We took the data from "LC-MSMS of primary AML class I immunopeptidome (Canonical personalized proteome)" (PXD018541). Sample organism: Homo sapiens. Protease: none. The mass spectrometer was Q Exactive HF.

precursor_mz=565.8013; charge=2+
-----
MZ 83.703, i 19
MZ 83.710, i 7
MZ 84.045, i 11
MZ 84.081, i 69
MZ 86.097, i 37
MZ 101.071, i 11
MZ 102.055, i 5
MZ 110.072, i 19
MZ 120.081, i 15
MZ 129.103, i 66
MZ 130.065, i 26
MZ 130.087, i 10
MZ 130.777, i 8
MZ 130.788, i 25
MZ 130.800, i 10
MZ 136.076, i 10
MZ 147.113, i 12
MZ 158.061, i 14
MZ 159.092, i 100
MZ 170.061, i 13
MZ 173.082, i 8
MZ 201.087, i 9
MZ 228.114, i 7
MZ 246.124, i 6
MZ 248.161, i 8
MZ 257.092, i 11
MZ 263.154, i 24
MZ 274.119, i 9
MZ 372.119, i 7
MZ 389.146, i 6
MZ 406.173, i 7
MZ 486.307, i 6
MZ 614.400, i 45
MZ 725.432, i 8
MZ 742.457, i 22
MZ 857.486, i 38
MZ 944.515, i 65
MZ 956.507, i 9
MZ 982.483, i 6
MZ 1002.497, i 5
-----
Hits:
  WSDQPRITK (near certain, 99%)
Chemical formula: C50H79N15O15 | Theoretical neutral mass: 1129.5880 Da | Precursor mass error: +0.0 ppm | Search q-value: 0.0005 | Protein match: Lysine-specific demethylase 9 (RSBN1, Q5VWQ0) | Residues: 609-617 | Taxon: Homo sapiens | Neutral mass: 1129.588 Da | Stretches of unproven order: P5-I7
Peak identities: 84.045 is Q-NH3 immonium, 84.081 is K-NH3 immonium, 86.097 is L/I immonium, 101.071 is Q immonium, 129.103 is y1-H2O, 130.087 is y1-NH3, 147.113 is y1, 159.092 is W immonium, 246.124 is a2, 248.161 is y2, 274.119 is b2, 389.146 is b3, 614.400 is y5, 725.432 is y6-NH3, 742.457 is y6, 857.486 is y7, 944.515 is y8